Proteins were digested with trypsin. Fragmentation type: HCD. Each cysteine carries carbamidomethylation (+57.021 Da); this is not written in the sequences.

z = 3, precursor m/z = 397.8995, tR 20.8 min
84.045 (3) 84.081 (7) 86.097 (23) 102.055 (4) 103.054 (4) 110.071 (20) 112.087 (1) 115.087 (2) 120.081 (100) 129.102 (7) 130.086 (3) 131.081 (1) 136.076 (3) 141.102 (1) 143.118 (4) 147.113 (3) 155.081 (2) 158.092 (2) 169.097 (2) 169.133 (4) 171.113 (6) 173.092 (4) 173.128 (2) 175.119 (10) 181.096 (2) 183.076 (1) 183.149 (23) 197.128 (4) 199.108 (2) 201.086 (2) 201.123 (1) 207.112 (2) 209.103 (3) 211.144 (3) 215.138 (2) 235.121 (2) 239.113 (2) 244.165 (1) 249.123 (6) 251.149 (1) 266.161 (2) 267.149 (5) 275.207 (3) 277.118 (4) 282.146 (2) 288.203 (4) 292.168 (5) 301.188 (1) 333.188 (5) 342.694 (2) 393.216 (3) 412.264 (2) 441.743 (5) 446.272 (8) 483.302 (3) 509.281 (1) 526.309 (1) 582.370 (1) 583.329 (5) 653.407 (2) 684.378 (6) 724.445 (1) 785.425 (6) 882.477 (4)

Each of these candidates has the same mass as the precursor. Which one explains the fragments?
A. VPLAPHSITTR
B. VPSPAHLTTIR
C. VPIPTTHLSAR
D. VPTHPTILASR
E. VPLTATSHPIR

C, sequence VPIPTTHLSAR. Matching the b and y ions to the spectrum gives 5 for A, 4 for B, 12 for C, 5 for D and 6 for E.

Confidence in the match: 0.99
Annotated peaks:
86.097 → L/I immonium
110.071 → H immonium
175.119 → y1+
446.272 → y4+
684.378 → y6+
785.425 → y7+
292.168 → y5++
583.329 → y5+
441.743 → y8++
333.188 → y3+
882.477 → y8+
197.128 → b2+
169.133 → a2+
393.216 → y7++
342.694 → y6++
158.092 → y1-NH3+
112.087 → R-NH3 immonium